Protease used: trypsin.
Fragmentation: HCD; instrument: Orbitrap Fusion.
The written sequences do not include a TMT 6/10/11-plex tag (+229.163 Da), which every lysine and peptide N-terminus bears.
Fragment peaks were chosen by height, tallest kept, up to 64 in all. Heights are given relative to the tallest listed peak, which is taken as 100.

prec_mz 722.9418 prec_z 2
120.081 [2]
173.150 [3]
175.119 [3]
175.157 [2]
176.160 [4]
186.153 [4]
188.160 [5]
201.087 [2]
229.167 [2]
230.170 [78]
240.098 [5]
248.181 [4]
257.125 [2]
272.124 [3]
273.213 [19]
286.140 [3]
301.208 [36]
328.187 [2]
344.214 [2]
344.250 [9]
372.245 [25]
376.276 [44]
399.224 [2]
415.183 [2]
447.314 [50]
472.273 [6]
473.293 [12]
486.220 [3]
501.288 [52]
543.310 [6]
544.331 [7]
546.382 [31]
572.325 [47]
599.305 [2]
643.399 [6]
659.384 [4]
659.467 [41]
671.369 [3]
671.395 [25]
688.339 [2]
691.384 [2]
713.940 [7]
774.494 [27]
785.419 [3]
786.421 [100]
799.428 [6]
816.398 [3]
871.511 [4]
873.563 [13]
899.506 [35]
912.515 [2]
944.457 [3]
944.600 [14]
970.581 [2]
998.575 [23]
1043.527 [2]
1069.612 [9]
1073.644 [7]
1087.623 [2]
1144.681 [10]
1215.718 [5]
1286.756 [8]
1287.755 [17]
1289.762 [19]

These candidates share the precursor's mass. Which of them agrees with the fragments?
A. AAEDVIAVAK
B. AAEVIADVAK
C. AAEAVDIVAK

AAEAVDIVAK, listed as C. Matched b and y ions by option: 12 for A, 12 for B and 18 for C.

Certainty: almost certain
Fragment assignments:
b6: 786.421
cleaved tag: 230.170
b3: 501.288
y2: 447.314
b4: 572.325
y1: 376.276
y4: 659.467
b1: 301.208
b7: 899.506
y3: 546.382
y5: 774.494
b5: 671.395
b2: 372.245
b8: 998.575
a1: 273.213
y7: 944.600
y6: 873.563
a3: 473.293
y9: 1144.681
a2: 344.250
b9: 1069.612
precursor-H2O 2+: 713.940
y8: 1073.644
a4: 544.331
a5: 643.399
a7: 871.511
int(AEA): 272.124
int(AVD): 286.140
int(AE): 201.087
int(VDI): 328.187
int(AVDI): 399.224
int(EAVD): 415.183
a8: 970.581